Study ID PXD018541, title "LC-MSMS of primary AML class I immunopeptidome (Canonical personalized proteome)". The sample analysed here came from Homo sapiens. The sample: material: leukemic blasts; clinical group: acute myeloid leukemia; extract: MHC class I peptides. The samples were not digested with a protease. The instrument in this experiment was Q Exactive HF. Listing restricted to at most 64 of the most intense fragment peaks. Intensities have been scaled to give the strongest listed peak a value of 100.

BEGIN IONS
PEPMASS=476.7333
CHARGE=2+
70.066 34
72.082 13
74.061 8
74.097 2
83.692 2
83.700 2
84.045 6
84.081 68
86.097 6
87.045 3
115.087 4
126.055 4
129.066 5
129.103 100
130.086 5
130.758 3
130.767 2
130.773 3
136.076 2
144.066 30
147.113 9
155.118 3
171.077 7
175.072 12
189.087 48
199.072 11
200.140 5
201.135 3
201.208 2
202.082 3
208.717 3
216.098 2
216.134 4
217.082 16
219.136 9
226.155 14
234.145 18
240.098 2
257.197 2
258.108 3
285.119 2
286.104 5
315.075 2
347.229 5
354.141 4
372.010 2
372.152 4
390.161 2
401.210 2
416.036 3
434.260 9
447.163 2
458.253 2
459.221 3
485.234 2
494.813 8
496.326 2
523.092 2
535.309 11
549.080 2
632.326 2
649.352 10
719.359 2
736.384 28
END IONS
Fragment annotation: y1+ +K = 147.113; y2+ +S = 234.145; y3+ +I = 347.229; y4+ +S = 434.260; y5+ +T = 535.309; y6+ +N = 649.352; y7+ +S = 736.384; b2+ +DT = 217.082; y1-H2O+ = 129.103; y1-NH3+ = 130.086; y2-H2O+ = 216.134; y6-NH3+ = 632.326; y7-NH3+ = 719.359; b2-H2O+ = 199.072; b3-H2O+ = 286.104; a2+ = 189.087; int(SNTS) = 390.161; imm(T) = 74.061; imm(K-NH3) = 84.081; imm(L/I) = 86.097
Possible peptides:
* DTSNTSISK (high)
Mods: none; Molecular formula: C37H65N11O18; Calculated monoisotopic mass: 951.4509 Da; Explained intensity: 62%; Backbone bonds with an ion: 7 of 8; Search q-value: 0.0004; Order not shown by the fragments: D1-T2